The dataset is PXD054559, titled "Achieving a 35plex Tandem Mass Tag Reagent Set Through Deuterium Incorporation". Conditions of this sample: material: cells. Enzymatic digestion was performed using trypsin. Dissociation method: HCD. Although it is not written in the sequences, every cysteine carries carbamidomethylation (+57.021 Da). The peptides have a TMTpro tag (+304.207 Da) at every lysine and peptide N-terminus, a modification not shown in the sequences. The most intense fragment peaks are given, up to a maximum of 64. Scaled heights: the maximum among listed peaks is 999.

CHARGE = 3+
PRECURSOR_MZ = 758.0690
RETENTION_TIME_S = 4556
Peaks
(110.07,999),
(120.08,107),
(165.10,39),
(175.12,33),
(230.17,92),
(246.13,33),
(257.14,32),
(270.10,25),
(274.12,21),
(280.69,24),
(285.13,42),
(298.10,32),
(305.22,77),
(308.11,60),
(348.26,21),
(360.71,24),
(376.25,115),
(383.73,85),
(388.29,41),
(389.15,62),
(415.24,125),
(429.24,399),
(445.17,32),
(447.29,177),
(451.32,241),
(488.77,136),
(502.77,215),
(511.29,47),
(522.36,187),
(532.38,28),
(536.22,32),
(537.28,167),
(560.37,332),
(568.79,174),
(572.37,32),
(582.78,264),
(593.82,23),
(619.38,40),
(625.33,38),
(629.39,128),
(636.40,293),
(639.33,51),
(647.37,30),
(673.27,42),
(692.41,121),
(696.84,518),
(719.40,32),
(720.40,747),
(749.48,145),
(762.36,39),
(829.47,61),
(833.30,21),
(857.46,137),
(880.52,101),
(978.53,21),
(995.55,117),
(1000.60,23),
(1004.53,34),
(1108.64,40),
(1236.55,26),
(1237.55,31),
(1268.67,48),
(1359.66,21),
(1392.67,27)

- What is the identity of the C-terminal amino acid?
  Lysine (K).

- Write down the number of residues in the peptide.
  14 residues in total.

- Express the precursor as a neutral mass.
  The m/z less the proton mass (1.00728), all multiplied by 3, is 2271.185 Da.

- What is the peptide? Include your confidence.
  1. AALCHFCIDMLNAK	0.99

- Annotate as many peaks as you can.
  {"imm(H)": 110.07, "imm(F)": 120.08, "int LC-CO": 246.13, "int HF-CO": 257.14, "int CH-CO": 270.10, "int LC": 274.12, "int HF": 285.13, "int CH": 298.10, "intact tag": 305.22, "int FC": 308.11, "a1+": 348.26, "b1+": 376.25, "int CID": 389.15, "b5++": 429.24, "int CHF": 445.17, "b2+": 447.29, "y1+": 451.32, "b6++": 502.77, "y2+": 522.36, "a3+": 532.38, "int FCID": 536.22, "b3+": 560.37, "b7++": 582.78, "y3-NH3+": 619.38, "y3+": 636.40, "b8++": 639.33, "a4+": 692.41, "b9++": 696.84, "b4+": 720.40, "y4+": 749.48, "b10++": 762.36, "a5+": 829.47, "b5+": 857.46, "y5+": 880.52, "y6-NH3+": 978.53, "y6+": 995.55, "b6+": 1004.53, "y7+": 1108.64, "y8+": 1268.67, "b9+": 1392.67}

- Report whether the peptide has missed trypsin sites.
  The peptide contains none.

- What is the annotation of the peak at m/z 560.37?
  The ion b3+ accounts for m/z 560.37: the first 3 residues (AAL), charge 1+.

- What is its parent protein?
  Alpha-soluble NSF attachment protein (NAPA, P54920), residues 209 to 222.

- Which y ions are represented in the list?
  y1, y2, y3, y4, y5, y6, y7 and y8.